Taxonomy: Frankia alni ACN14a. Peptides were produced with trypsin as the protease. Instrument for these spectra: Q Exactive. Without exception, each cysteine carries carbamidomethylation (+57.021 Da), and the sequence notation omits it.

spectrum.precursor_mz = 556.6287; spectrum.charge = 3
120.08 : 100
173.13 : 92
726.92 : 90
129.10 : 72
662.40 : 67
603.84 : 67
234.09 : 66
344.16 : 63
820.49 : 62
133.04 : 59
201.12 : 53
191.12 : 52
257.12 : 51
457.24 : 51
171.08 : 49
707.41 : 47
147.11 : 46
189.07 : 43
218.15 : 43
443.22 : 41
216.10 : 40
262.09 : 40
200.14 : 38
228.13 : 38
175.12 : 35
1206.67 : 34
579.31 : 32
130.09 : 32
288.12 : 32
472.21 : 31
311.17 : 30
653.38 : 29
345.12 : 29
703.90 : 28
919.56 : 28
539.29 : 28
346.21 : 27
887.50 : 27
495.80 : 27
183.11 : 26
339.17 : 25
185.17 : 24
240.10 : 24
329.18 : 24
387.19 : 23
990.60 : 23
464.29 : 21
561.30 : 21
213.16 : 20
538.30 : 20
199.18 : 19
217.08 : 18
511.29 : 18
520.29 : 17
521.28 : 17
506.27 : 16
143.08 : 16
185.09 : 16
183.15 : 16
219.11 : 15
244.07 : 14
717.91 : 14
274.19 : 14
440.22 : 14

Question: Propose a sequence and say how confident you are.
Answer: CTTVSEAVIKDFVAK
Conf.: 0.99

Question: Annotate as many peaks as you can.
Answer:
147.11 → y1
218.15 → y2
464.29 → y4
579.31 → y5
707.41 → y6
820.49 → y7
919.56 → y8
990.60 → y9
495.80 → y9++
1206.67 → y11
603.84 → y11++
653.38 → y12++
703.90 → y13++
262.09 → b2
129.10 → y1-H2O
130.09 → y1-NH3
200.14 → y2-H2O
201.12 → y2-NH3
561.30 → y5-H2O
244.07 → b2-H2O
345.12 → b3-H2O
133.04 → a1
234.09 → a2
288.12 → int(SEA)
387.19 → int(VSEA)
120.08 → immonium F

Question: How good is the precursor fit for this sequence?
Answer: Theoretical m/z 556.6273; mass error +2.6 ppm.

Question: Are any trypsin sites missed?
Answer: 1; cleavage was missed after K10.

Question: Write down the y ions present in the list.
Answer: y1, y2, y4, y5, y6, y7, y8, y9, y11, y12 and y13.

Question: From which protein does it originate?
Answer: DUF3105 domain-containing protein (FRAAL1258, Q0RRA1), residues 193 to 207.